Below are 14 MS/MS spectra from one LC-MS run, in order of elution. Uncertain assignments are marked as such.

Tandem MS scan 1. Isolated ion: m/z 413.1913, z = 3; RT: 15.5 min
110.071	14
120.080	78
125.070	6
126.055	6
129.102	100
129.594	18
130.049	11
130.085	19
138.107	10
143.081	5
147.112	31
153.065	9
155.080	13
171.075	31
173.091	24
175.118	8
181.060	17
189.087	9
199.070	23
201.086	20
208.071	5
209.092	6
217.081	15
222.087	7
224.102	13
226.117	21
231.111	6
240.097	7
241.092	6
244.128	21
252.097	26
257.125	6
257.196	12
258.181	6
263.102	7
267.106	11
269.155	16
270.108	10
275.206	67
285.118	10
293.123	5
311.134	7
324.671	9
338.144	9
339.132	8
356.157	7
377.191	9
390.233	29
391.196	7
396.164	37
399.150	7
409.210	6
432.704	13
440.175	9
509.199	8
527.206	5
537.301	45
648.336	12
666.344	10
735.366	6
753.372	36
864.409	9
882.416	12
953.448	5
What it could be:
#1 NST[Dehydrated]AESEFDKK (prob. 0.50)
#2 NS[Dehydrated]TAESEFDKK (prob. 0.35)
Same sequence; the site is what is uncertain.
Observed mass: 1236.552 Da
Ion assignments (first sequence): {"129.102": "y1-18", "120.080": "imm(F)", "275.206": "y2", "537.301": "y4", "753.372": "y6", "171.075": "internal ST[Dehydrated]", "147.112": "y1", "390.233": "y3", "173.091": "internal AE-28", "199.070": "internal ES-18", "244.128": "internal DK", "201.086": "internal AE", "130.085": "y1-17", "129.594": "y2-17^2+", "269.155": "y4^2+", "217.081": "internal ES", "155.080": "internal T[Dehydrated]A", "432.704": "y7-18^2+", "648.336": "y5-18", "882.416": "y7", "257.196": "y2-18", "267.106": "b3-18", "666.344": "y5", "285.118": "b3", "138.107": "y2^2+", "153.065": "internal ST[Dehydrated]-18", "338.144": "b4-18", "189.087": "internal ES-28", "324.671": "y5-18^2+", "864.409": "y7-18", "377.191": "y6^2+", "339.132": "b4-17", "263.102": "internal FD", "391.196": "internal FDK", "356.157": "b4", "257.125": "a3", "735.366": "y6-18", "258.181": "y2-17", "953.448": "y8", "143.081": "internal ST[Dehydrated]-28"}

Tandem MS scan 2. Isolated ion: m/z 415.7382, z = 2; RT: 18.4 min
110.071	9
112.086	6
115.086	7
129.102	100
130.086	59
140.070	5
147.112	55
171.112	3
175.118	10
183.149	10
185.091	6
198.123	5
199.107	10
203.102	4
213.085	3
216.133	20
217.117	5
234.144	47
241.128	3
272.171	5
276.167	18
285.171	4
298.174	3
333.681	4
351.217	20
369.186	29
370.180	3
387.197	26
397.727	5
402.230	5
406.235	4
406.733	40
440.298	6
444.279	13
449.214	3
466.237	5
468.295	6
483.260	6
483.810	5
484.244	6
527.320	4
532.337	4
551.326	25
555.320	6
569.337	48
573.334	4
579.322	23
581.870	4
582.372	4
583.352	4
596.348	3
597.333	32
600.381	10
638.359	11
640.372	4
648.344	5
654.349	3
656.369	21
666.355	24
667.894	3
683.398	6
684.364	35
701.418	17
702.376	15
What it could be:
#1 ETRPISK (prob. 0.98)
Precursor error: -4.7 ppm
Cleavages seen: 6 of 6
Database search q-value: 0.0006
Observed mass: 829.462 Da
Specificity: one end was not made by the enzyme
Ion assignments: {"129.102": "y1-18", "130.086": "y1-17", "147.112": "y1", "569.337": "a5", "234.144": "y2", "406.733": "prec-18^2+", "684.364": "b6", "597.333": "b5", "369.186": "b3-18", "387.197": "b3", "666.355": "b6-18", "579.322": "b5-18", "656.369": "a6", "216.133": "y2-18", "351.217": "y6^2+", "444.279": "y4", "600.381": "y5", "112.086": "imm(R-17)", "484.244": "b4", "466.237": "b4-18", "217.117": "y2-17", "582.372": "y5-18", "583.352": "y5-17", "333.681": "b6-18^2+", "203.102": "a2", "213.085": "b2-18", "298.174": "internal PIS"}

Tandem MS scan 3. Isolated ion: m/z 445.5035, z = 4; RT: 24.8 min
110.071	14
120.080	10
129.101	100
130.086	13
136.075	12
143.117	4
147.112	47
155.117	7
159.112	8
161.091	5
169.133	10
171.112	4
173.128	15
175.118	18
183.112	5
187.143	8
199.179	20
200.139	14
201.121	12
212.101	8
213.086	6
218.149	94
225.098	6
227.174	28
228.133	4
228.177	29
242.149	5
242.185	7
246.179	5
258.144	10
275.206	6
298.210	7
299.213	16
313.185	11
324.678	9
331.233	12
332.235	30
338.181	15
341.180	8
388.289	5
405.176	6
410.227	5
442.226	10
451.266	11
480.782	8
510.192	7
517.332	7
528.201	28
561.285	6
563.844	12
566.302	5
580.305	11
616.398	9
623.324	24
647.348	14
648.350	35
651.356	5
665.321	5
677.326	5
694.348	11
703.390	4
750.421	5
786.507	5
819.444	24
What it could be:
#1 TGTVT[Dehydrated]PNPDKAVVEIKK (prob. 0.35)
#2 T[Dehydrated]GTVTPNPDKAVVEIKK (prob. 0.25)
#3 TGT[Dehydrated]VTPNPDKAVVEIKK (prob. 0.25)
#4 anything else (prob. 0.15)
Same sequence; the site is what is uncertain.
Observed mass: 1777.985 Da
Ion assignments (first sequence): {"129.101": "y1-18", "147.112": "y1", "623.324": "b13-17^2+", "130.086": "y1-17", "563.844": "y10^2+", "442.226": "b5", "616.398": "y5", "341.180": "b4-18", "517.332": "y4", "275.206": "y2", "388.289": "y3", "786.507": "y7"}

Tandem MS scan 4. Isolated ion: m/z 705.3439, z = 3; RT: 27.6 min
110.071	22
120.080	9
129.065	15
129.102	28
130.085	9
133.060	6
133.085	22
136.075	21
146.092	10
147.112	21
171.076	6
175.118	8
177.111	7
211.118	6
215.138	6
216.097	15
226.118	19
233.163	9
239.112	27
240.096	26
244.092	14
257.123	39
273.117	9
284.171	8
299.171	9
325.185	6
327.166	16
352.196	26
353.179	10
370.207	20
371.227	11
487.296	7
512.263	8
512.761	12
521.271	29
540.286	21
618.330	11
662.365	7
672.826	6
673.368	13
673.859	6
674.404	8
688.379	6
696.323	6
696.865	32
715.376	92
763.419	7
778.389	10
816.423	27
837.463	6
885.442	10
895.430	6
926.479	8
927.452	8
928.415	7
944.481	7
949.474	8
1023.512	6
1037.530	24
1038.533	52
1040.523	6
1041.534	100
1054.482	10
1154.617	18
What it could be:
#1 TNGASEKELEQYTHQLHK with an M+1 precursor (prob. 0.90)
Cleavages seen: 8 of 17
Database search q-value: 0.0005
Observed mass: 2113.010 Da (M+1 peak)
Ion assignments: {"129.102": "y1-18", "110.071": "imm(H)", "147.112": "y1", "136.075": "imm(Y)", "216.097": "b2", "885.442": "y14^2+", "130.085": "y1-17", "273.117": "b3", "926.479": "y7", "284.171": "y2", "949.474": "y16^2+", "662.365": "y5", "763.419": "y6"}

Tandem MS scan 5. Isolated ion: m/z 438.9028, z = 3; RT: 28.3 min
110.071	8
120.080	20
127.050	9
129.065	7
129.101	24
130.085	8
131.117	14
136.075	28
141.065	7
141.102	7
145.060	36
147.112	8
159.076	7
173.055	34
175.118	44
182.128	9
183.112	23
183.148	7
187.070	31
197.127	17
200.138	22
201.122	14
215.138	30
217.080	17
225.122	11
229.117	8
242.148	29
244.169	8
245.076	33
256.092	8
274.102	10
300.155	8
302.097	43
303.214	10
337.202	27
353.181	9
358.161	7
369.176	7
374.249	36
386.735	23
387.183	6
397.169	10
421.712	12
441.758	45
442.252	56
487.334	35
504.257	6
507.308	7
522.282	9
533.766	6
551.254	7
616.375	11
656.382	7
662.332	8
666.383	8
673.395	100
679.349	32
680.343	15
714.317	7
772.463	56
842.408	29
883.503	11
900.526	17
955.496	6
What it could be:
#1 N[Deamidated]GEIQVGEIAKR (prob. 0.98)
Precursor error: -5.6 ppm
Cleavages seen: 10 of 11
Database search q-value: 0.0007
Observed mass: 1313.687 Da
Ion assignments: {"673.395": "y6", "772.463": "y7", "442.252": "y8-17^2+", "441.758": "y8-18^2+", "175.118": "y1", "302.097": "b3", "145.060": "a2", "374.249": "y3", "487.334": "y4", "173.055": "b2", "187.070": "internal GE", "242.148": "internal IQ", "337.202": "y6^2+", "386.735": "y7^2+", "200.138": "internal AK", "900.526": "y8", "883.503": "y8-17", "616.375": "y5", "397.169": "b4-18", "303.214": "y2", "274.102": "a3", "244.169": "y4^2+", "300.155": "internal GEI", "159.076": "internal GE-28", "507.308": "y9^2+"}

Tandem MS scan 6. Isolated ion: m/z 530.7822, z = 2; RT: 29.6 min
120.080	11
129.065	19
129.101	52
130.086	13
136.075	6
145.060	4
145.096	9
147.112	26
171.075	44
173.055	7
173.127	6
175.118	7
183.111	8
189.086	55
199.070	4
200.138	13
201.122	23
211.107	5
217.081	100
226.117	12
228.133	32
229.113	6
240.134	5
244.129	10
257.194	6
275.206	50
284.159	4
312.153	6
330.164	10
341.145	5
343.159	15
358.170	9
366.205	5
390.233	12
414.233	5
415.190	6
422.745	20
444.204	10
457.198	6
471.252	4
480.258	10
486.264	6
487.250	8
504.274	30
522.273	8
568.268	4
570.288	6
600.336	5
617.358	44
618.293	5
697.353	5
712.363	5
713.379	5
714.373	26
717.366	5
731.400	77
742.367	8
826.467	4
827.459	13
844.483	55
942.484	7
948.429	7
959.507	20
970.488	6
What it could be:
#1 TDLNLNDKK (prob. 0.99)
Precursor error: -5.8 ppm
Cleavages seen: 8 of 8
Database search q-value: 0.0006
Observed mass: 1059.550 Da
Specificity: one end was not made by the enzyme
Ion assignments: {"217.081": "b2", "731.400": "y6", "844.483": "y7", "189.086": "a2", "129.101": "y1-18", "275.206": "y2", "617.358": "y5", "228.133": "internal LN", "504.274": "y4", "714.373": "y6-17", "147.112": "y1", "422.745": "y7^2+", "959.507": "y8", "343.159": "internal DLN", "827.459": "y7-17", "200.138": "internal LN-28", "130.086": "y1-17", "390.233": "y3", "330.164": "b3", "480.258": "y8^2+", "244.129": "y4-17^2+", "444.204": "b4", "358.170": "internal NDK", "487.250": "y4-17", "522.273": "prec-17^2+", "942.484": "y8-17", "457.198": "internal NLND", "312.153": "b3-18", "257.194": "y2-18", "486.264": "y4-18", "366.205": "y6^2+", "600.336": "y5-17", "414.233": "y7-17^2+", "471.252": "y8-18^2+", "826.467": "y7-18", "199.070": "b2-18"}

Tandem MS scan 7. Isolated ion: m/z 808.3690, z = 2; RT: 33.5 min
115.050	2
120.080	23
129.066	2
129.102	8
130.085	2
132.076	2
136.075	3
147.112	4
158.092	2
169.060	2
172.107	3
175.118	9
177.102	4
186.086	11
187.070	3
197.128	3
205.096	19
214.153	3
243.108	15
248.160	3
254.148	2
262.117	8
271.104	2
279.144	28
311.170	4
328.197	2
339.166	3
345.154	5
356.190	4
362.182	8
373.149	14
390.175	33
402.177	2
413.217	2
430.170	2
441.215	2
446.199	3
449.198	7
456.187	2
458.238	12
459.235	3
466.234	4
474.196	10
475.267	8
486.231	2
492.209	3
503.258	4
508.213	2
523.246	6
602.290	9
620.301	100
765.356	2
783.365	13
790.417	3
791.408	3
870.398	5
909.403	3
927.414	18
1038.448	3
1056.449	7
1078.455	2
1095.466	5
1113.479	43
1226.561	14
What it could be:
#1 FGGQIGEGSYPGW[Dioxidation]TK (prob. 0.90)
Precursor error: -4.9 ppm
Cleavages seen: 12 of 14
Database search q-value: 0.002
Observed mass: 1614.723 Da
Ion assignments: {"620.301": "y5", "1113.479": "y10", "390.175": "b4", "120.080": "imm(F)", "205.096": "b2", "927.414": "y8", "243.108": "internal GGQ", "1226.561": "y11", "373.149": "b4-17", "783.365": "y6", "186.086": "internal GQ", "474.196": "internal PGW[Dioxidation]T", "602.290": "y5-18", "475.267": "a5", "262.117": "b3", "129.102": "y1-18", "362.182": "a4", "449.198": "y3-17", "1056.449": "y9", "523.246": "y4", "870.398": "y7", "1095.466": "y10-18", "503.258": "b5", "147.112": "y1", "177.102": "a2", "356.190": "internal GGQI", "136.075": "imm(Y)", "909.403": "y8-18", "248.160": "y2", "187.070": "internal GE", "1038.448": "y9-18", "130.085": "y1-17", "486.231": "b5-17", "115.050": "internal GG", "169.060": "internal GE-18", "765.356": "y6-18", "158.092": "internal GQ-28"}

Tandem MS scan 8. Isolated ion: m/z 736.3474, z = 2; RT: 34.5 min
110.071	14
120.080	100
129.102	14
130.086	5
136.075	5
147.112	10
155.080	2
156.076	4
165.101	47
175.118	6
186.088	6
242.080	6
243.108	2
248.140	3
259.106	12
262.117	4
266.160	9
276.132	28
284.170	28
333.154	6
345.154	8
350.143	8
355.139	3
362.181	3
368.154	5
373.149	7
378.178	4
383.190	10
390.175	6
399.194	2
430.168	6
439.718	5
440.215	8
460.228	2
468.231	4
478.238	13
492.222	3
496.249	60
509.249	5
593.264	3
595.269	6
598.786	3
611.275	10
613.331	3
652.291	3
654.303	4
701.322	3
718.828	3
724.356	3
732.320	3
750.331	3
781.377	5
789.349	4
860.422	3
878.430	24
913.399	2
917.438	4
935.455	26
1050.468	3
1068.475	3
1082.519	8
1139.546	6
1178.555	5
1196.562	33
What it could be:
#1 FQGGFGPGLDPDHK (prob. 0.99)
Precursor error: -6.1 ppm
Cleavages seen: 12 of 13
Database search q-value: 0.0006
Observed mass: 1470.680 Da
Specificity: one end was not made by the enzyme
Ion assignments: {"120.080": "imm(F)", "496.249": "y4", "1196.562": "y12", "276.132": "b2", "284.170": "y2", "935.455": "y9", "878.430": "y8", "129.102": "y1-18", "110.071": "imm(H)", "478.238": "y4-18", "259.106": "b2-17", "611.275": "y5", "383.190": "internal PGLD", "147.112": "y1", "266.160": "y2-18", "350.143": "internal PDH", "1082.519": "y10", "373.149": "b4-17", "1139.546": "y11", "595.269": "internal PGLDPD", "333.154": "b3", "390.175": "b4", "186.088": "internal QG", "130.086": "y1-17", "781.377": "y7", "1178.555": "y12-18", "439.718": "y8^2+", "917.438": "y9-18", "468.231": "y9^2+", "262.117": "internal GGF", "724.356": "y6", "598.786": "y12^2+", "860.422": "y8-18", "362.181": "a4", "248.140": "a2", "593.264": "y5-18", "399.194": "y3", "243.108": "internal QGG", "155.080": "internal GP"}

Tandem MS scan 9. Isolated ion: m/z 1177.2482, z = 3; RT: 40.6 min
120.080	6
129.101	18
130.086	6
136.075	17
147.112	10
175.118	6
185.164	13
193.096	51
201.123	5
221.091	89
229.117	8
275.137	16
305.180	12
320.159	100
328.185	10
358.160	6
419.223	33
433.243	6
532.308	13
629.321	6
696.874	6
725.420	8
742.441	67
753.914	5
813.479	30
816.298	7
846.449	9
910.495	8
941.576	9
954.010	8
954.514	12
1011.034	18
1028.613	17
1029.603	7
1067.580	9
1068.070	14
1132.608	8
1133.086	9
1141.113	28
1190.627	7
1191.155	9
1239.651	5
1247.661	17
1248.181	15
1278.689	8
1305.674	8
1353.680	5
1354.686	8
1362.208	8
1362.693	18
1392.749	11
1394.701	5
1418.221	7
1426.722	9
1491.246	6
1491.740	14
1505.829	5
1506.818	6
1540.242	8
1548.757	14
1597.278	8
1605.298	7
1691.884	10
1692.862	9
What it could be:
#1 GYVIDEENDNVFINSKGEINSYSKAPLINGTK with an M+1 precursor (prob. 0.99)
Cleavages seen: 25 of 31
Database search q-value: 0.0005
Observed mass: 3528.723 Da (M+1 peak)
Ion assignments: {"320.159": "b3", "221.091": "b2", "742.441": "y7", "193.096": "a2", "419.223": "y4", "813.479": "y8", "1141.113": "y21^2+", "1011.034": "y19^2+", "129.101": "y1-18", "136.075": "imm(Y)", "1028.613": "y10", "1247.661": "y23^2+", "1491.740": "y27^2+ isotope", "1548.757": "y28^2+", "532.308": "y5", "954.514": "y18^2+ isotope", "305.180": "y3", "1392.749": "y13", "328.185": "internal VID", "147.112": "y1", "1691.884": "y16", "1426.722": "y26^2+", "1067.580": "y20^2+", "941.576": "y9", "846.449": "y16^2+", "1362.208": "y25^2+", "1540.242": "y28-17^2+", "910.495": "y17^2+", "954.010": "y18^2+", "1278.689": "y12", "229.117": "internal ID", "725.420": "y7-17", "1132.608": "y21-17^2+", "1605.298": "y29^2+", "1418.221": "y26-17^2+", "1190.627": "y22^2+", "433.243": "b4", "1491.246": "y27^2+", "358.160": "internal IDE", "130.086": "y1-17", "696.874": "y13^2+", "120.080": "imm(F)", "1505.829": "y14", "201.123": "internal ID-28", "1353.680": "y25-17^2+"}

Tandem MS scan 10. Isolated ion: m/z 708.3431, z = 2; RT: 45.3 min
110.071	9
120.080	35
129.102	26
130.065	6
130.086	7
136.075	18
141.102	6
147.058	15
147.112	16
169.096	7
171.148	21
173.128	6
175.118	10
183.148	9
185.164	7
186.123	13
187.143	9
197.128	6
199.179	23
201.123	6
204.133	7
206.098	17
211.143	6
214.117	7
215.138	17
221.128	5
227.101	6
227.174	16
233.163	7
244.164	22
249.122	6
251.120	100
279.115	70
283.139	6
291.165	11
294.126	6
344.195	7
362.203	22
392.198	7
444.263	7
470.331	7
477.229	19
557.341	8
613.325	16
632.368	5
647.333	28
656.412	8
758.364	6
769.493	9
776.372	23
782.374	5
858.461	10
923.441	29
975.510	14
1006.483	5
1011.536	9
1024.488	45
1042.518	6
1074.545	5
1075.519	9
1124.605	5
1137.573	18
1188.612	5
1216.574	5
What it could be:
#1 MFITFEGIDASGK (prob. 0.99)
Precursor error: -6.1 ppm
Cleavages seen: 10 of 12
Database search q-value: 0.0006
Observed mass: 1414.672 Da
Specificity: one end was not made by the enzyme
Ion assignments: {"251.120": "a2", "279.115": "b2", "1024.488": "y10", "120.080": "imm(F)", "923.441": "y9", "647.333": "y7", "129.102": "y1-18", "776.372": "y8", "362.203": "y4", "477.229": "y5", "1137.573": "y11", "215.138": "internal IT", "147.112": "y1", "186.123": "y2-18", "291.165": "y3", "187.143": "internal IT-28", "344.195": "y4-18", "392.198": "b3", "204.133": "y2", "130.086": "y1-17", "758.364": "y8-18", "197.128": "internal IT-18", "249.122": "internal TF", "221.128": "internal TF-28", "1006.483": "y10-18"}

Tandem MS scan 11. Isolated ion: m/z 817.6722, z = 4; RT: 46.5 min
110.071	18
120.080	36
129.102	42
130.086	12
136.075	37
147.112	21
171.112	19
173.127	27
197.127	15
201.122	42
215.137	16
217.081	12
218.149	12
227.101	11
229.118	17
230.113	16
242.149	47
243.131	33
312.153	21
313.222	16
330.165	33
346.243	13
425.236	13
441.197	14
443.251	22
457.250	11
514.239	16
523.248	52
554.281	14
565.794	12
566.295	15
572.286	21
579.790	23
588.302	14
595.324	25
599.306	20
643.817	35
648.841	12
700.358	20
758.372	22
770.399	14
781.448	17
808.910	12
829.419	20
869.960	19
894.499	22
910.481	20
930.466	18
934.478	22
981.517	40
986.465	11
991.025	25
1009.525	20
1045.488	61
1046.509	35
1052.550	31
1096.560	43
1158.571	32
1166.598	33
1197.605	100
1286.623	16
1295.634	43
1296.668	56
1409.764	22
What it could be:
#1 SKEHLYATDIQLESLELVTSDSNFSLKAK with an M+1 precursor (prob. 0.99)
Cleavages seen: 18 of 28
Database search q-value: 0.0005
Observed mass: 3266.660 Da (M+1 peak)
Ion assignments: {"1197.605": "y11", "1045.488": "b9", "1296.668": "y12", "523.248": "b9^2+", "242.149": "internal IQ", "1096.560": "y10", "201.122": "y2-17", "129.102": "y1-18", "136.075": "imm(Y)", "120.080": "imm(F)", "643.817": "b11^2+", "330.165": "internal TDI", "243.131": "internal LE", "1158.571": "b10", "991.025": "y18^2+", "595.324": "b5", "579.790": "b10^2+", "758.372": "b6", "934.478": "y17^2+", "894.499": "y8", "1409.764": "y13", "312.153": "internal TDI-18", "147.112": "y1", "1009.525": "y9", "829.419": "b7", "599.306": "y11^2+", "700.358": "b12^2+", "869.960": "y16^2+", "930.466": "b8", "110.071": "imm(H)", "229.118": "internal DI", "313.222": "internal LKA", "215.137": "internal LE-28", "1286.623": "b11", "514.239": "b9-18^2+", "346.243": "y3", "218.149": "y2", "130.086": "y1-17", "217.081": "internal TD", "648.841": "y12^2+"}

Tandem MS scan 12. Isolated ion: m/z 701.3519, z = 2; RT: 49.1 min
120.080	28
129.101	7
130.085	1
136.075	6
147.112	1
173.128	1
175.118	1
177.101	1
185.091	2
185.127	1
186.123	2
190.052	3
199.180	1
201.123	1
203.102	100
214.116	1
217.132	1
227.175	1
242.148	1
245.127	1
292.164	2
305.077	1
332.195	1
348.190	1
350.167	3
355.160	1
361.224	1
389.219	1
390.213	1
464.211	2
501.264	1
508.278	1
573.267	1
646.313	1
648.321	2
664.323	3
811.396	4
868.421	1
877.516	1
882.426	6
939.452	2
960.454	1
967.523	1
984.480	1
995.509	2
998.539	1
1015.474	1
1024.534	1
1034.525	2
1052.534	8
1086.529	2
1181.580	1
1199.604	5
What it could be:
#1 YKGDSLFALGFPS (prob. 0.99)
Precursor error: -6.0 ppm
Cleavages seen: 8 of 12
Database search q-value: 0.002
Observed mass: 1400.689 Da
Specificity: one end was not made by the enzyme
Ion assignments: {"203.102": "y2", "120.080": "imm(F)", "1052.534": "b10", "136.075": "imm(Y)", "882.426": "b8", "1199.604": "b11", "811.396": "b7", "664.323": "b6", "350.167": "y3", "185.091": "y2-18", "186.123": "internal KG", "995.509": "b9", "292.164": "b2", "464.211": "b4", "1034.525": "b10-18", "242.148": "internal ALG", "1181.580": "b11-18", "646.313": "b6-18", "332.195": "internal LFA", "173.128": "internal SL-28", "185.127": "internal AL", "245.127": "internal FP", "389.219": "internal FALG", "348.190": "internal SLF", "967.523": "a9", "217.132": "internal FP-28", "1024.534": "a10", "201.123": "internal SL"}

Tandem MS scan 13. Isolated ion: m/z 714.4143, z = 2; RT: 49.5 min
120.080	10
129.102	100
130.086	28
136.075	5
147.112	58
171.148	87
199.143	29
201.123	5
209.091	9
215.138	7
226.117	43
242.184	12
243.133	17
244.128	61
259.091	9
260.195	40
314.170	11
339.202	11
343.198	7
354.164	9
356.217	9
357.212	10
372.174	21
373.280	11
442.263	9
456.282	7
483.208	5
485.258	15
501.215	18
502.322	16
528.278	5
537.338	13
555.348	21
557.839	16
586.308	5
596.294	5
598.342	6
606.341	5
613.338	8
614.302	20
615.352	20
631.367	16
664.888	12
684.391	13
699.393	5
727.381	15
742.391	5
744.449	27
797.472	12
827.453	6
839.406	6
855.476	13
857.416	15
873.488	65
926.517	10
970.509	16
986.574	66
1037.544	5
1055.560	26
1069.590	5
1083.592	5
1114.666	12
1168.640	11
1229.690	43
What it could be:
#1 VVDKLELEEIIK (prob. 0.99)
Precursor error: -10.0 ppm
Cleavages seen: 11 of 11
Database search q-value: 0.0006
Observed mass: 1426.814 Da
Specificity: one end was not made by the enzyme
Ion assignments: {"129.102": "y1-18", "171.148": "a2", "986.574": "y8", "873.488": "y7", "244.128": "internal DK", "147.112": "y1", "1229.690": "y10", "260.195": "y2", "199.143": "b2", "130.086": "y1-17", "744.449": "y6", "1055.560": "b9", "372.174": "internal ELE", "555.348": "b5", "615.352": "y10^2+", "501.215": "internal ELEE", "243.133": "internal LE", "631.367": "y5", "557.839": "y9^2+", "502.322": "y4", "485.258": "internal LELE", "855.476": "y7-18", "537.338": "b5-18", "684.391": "b6", "242.184": "y2-18", "797.472": "b7", "664.888": "y11^2+", "1114.666": "y9", "1168.640": "b10", "314.170": "b3", "373.280": "y3", "357.212": "internal DKL", "926.517": "b8", "354.164": "internal ELE-18", "259.091": "internal EE", "442.263": "b4", "356.217": "internal LEL", "456.282": "internal VDKL", "215.138": "internal LE-28", "343.198": "internal VDK", "606.341": "y10-18^2+", "1037.544": "b9-18", "528.278": "b9^2+"}

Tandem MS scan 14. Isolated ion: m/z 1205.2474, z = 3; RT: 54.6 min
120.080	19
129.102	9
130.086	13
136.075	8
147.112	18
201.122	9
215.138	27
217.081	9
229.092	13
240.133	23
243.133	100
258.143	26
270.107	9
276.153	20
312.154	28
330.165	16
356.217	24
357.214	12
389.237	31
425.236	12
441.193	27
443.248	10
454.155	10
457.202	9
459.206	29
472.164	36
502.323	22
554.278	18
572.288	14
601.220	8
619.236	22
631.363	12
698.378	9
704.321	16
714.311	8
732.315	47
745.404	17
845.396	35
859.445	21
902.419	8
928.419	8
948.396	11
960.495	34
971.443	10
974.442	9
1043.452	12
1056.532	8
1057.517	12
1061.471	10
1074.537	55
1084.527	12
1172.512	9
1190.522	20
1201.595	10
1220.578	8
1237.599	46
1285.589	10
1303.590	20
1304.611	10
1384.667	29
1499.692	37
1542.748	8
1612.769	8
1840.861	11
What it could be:
#1 IEISEPGDSDFIIGSLVNNLDFYNTNNELLEK with an M+1 precursor (prob. 0.40)
#2 IEISEPGDSDFIIGSLVN[Deamidated]NLDFYNTNNELLEK (prob. 0.35)
#3 IEISEPGDSDFIIGSLVNN[Deamidated]LDFYNTNNELLEK (prob. 0.25)
The 1 Da shift has two readings: isotope or deamidation.
Observed mass: 3612.720 Da (M+1 peak)
Ion assignments (first sequence): {"243.133": "b2", "1074.537": "y9", "1237.599": "y10", "1499.692": "y12", "472.164": "internal PGDSD", "960.495": "y8", "389.237": "y3", "1384.667": "y11", "459.206": "internal EISE", "312.154": "internal EIS-18", "215.138": "a2", "258.143": "y2-18", "356.217": "b3", "619.236": "internal PGDSDF", "502.323": "y4", "859.445": "y7", "1190.522": "b11", "1303.590": "b12", "276.153": "y2", "120.080": "imm(F)", "147.112": "y1", "554.278": "b5-18", "745.404": "y6", "330.165": "internal EIS", "572.288": "b5", "229.092": "internal NN", "130.086": "y1-17", "631.363": "y5", "1043.452": "b10", "1057.517": "y9-17", "357.214": "internal GSLV", "425.236": "b4-18", "1840.861": "y15", "1285.589": "b12-18", "443.248": "b4", "217.081": "internal SE", "270.107": "internal PGD", "201.122": "internal IS", "1172.512": "b11-18", "457.202": "internal NNLD", "129.102": "y1-18", "1612.769": "y13", "1220.578": "y10-17", "928.419": "b9", "136.075": "imm(Y)", "1056.532": "y9-18"}

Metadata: Digestion: trypsin. Acquisition details: instrument Orbitrap Exploris 480, fragmentation HCD.